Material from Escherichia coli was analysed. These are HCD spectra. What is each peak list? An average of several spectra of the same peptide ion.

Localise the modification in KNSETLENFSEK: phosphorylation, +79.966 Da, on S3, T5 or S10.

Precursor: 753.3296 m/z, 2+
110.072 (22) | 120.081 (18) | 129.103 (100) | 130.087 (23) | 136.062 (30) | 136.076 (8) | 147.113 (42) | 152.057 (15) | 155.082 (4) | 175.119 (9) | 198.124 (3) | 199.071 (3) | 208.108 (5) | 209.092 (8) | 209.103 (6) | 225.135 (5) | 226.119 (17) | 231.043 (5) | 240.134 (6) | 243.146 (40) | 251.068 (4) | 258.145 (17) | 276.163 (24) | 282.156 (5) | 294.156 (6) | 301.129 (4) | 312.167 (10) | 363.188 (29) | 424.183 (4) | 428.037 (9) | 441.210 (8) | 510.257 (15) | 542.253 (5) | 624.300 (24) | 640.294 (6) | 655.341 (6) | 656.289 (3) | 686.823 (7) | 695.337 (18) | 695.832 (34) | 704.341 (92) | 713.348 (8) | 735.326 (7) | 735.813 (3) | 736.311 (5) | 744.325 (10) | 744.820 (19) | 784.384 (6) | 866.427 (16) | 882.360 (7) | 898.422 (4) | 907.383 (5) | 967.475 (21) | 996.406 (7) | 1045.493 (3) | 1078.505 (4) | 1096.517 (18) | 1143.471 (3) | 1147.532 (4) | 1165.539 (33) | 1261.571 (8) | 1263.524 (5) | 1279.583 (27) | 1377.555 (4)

The site of modification is S3; the peptide is KNS[+79.9663]ETLENFSEK. Take y_8 at 967.475 and y_9 at 1096.517: this evidence fits S3 and not T5. Judged by y_3 at 363.188, y_5 at 624.300 and y_8 at 967.475, the fit is to S3 and not to S10.

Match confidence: very strong, 99%
Assigned peaks: imm(F) 120.081, y_1-H2O 129.103, y_1-NH3 130.087, y_1 147.113, b_2-H2O 225.135, b_2-NH3 226.119, b_2 243.146, y_2-H2O 258.145, b_3-H3PO4 312.167, y_3 363.188, b_4-H3PO4 441.210, y_4 510.257, b_5-H3PO4 542.253, y_5 624.300, y_11-H3PO4²⁺ 640.294, b_6-H3PO4 655.341, precursor-H3PO4²⁺ 704.341, precursor-H2O²⁺ 744.325, precursor-NH3²⁺ 744.820, b_7-H3PO4 784.384, y_7 866.427, b_7 882.360, b_8-H3PO4 898.422, y_8 967.475, b_8 996.406, b_9-H3PO4 1045.493, y_9-H2O 1078.505, y_9 1096.517, b_9 1143.471, y_10-H3PO4 1165.539, b_11-H3PO4 1261.571, y_10 1263.524, y_11-H3PO4 1279.583, y_11 1377.555